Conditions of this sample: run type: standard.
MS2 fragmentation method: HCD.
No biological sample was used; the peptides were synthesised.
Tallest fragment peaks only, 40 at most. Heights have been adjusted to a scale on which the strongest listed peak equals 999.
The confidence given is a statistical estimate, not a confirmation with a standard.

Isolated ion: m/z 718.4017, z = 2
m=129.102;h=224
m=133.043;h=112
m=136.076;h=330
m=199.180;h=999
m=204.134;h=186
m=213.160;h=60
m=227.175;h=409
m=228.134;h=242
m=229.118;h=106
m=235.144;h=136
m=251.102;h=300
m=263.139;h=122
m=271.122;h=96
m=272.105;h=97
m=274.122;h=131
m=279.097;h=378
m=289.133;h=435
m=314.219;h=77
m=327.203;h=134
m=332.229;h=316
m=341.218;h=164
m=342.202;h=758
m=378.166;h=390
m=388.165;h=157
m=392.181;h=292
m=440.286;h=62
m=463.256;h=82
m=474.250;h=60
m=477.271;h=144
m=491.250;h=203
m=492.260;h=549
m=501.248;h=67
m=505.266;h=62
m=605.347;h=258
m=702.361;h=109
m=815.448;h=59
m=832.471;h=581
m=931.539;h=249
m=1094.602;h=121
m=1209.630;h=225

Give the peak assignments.
204.134 -> y2 +GK; 332.229 -> y3 +K; 492.260 -> y4 +C[Carbamidomethyl]; 605.347 -> y5 +L; 832.471 -> y7 +IN; 931.539 -> y8 +V; 1094.602 -> y9 +Y; 1209.630 -> y10 +D; 227.175 -> b2 +IL; 342.202 -> b3 +D; 505.266 -> b4 +Y; 129.102 -> y1-H2O; 314.219 -> y3-H2O; 474.250 -> y4-H2O; 702.361 -> y6-NH3; 815.448 -> y7-NH3; 199.180 -> a2; 477.271 -> a4; 213.160 -> VI internal; 228.134 -> IN internal; 229.118 -> LD internal; 235.144 -> YV-CO internal; 251.102 -> DY-CO internal; 263.139 -> YV internal; 274.122 -> LC[Carbamidomethyl] internal; 279.097 -> DY internal; 289.133 -> C[Carbamidomethyl]K internal; 327.203 -> VIN internal; 341.218 -> INL internal; 378.166 -> DYV internal; 388.165 -> NLC[Carbamidomethyl] internal; 392.181 -> LDY internal; 440.286 -> VINL internal; 491.250 -> LDYV internal; 501.248 -> INLC[Carbamidomethyl] internal; 133.043 -> immonium C(cam); 136.076 -> immonium Y

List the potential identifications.
ILDYVINLC[Carbamidomethyl]KGK
Reliability: 99%